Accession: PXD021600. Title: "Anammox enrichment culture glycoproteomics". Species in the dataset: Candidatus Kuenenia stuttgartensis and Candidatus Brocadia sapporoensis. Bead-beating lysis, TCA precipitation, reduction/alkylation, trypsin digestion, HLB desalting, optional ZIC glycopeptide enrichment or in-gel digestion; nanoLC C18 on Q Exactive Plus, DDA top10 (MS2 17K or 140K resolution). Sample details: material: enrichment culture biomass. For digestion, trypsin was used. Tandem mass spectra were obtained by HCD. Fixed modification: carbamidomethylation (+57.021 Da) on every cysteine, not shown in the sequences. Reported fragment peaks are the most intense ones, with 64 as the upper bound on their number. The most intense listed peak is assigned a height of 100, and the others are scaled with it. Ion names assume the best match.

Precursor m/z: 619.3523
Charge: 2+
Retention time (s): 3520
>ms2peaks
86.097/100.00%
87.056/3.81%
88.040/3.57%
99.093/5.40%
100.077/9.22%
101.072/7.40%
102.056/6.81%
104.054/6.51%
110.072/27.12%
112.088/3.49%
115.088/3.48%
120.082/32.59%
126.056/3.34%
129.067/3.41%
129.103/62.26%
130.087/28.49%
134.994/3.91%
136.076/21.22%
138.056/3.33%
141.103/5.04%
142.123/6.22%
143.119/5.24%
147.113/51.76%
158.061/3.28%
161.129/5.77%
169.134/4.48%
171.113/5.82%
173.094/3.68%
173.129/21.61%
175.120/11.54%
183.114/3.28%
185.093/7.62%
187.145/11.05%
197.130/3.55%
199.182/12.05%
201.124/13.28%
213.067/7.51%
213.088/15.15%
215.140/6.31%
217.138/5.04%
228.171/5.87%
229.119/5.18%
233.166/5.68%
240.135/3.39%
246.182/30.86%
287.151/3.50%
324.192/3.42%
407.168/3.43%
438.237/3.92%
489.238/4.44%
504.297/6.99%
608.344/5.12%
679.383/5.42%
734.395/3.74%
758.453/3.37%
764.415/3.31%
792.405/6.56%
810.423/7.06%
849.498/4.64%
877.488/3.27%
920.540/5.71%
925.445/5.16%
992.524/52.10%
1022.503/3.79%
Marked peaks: y1+ +K 147.113, y2+ +V 246.182, b2+ +SL 201.124, b4+ +FR 504.297, b6+ +PY 764.415, b7+ +L 877.488, b8+ +D 992.524, y1-H2O+ 129.103, y1-NH3+ 130.087, y2-H2O+ 228.171, b2-H2O+ 183.114, a2+ 173.129, a7+ 849.498, int. LD 229.119, int. PYLD 489.238, Imm-L/I 86.097, Imm-D 88.040, Imm-R-NH3 112.088, Imm-F 120.082, Imm-Y 136.076
Proposed peptides:
1) SLFRPYLDVK 0.99
Calculated monoisotopic mass: 1236.6867 Da
Mass error: +2.7 ppm
Backbone bonds with an ion: 6 of 9
Precursor neutral mass: 1236.690 Da